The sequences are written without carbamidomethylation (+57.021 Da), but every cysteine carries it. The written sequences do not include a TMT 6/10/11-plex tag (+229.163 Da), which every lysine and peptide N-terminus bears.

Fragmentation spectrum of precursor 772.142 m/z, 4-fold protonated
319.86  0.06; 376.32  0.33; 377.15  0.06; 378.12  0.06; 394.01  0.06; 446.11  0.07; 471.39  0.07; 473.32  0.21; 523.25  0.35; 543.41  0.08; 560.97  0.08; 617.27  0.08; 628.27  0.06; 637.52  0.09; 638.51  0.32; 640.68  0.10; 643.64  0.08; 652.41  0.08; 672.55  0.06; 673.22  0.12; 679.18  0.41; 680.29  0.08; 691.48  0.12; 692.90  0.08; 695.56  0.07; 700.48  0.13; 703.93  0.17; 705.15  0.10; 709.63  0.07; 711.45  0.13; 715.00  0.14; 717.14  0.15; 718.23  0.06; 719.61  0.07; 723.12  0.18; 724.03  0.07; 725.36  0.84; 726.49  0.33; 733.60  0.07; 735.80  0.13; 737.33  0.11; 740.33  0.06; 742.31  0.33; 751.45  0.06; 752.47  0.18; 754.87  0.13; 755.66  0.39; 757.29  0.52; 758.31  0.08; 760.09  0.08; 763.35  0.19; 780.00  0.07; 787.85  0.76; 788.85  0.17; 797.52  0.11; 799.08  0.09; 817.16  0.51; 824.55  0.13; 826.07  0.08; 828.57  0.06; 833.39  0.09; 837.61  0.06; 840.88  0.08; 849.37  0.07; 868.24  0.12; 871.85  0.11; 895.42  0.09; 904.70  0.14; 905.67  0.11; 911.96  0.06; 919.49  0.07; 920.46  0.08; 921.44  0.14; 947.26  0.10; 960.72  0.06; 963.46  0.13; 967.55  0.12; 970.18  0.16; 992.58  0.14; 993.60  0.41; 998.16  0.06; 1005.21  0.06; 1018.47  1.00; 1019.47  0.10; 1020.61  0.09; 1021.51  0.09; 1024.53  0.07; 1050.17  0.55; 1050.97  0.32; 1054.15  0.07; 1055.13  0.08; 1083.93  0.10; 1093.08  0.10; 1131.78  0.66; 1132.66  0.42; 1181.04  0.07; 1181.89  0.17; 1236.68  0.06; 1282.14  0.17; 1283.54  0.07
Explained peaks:
725.36,y4
1131.78,b18^2
1050.17,b17^2
523.25,y2
376.32,y1
726.49,y4 13C
638.51,y3
1282.14,b21^2
992.58,b16^2
754.87,y11^2
824.55,y5
868.24,y13^2
1093.08,y17^2
1181.04,b19^2
377.15,y1 13C
319.86,y3^2
1236.68,b9
Interpretation: TIQSELGDYDPELHGVDYVSDFK [secure]
PTMs: only the fixed ones
Bond coverage: 11 of 22
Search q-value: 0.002
Source protein: Protein 4.1 (EPB41, P11171)
Location: 332-354
Organism: Homo sapiens

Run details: In terms of species, the sample is from Homo sapiens. Sample details: material: cells (streptavidin-enriched proximity-labeled proteins); genotype: doxycycline-inducible AT1R-APEX overexpression; extract: biotin-streptavidin enrichment; method: TMT multiplexed labeling, Orbitrap. The protein sample was treated with trypsin for digestion. These are CID spectra. Low-resolution MS/MS; allow 0.5 m/z on fragment masses.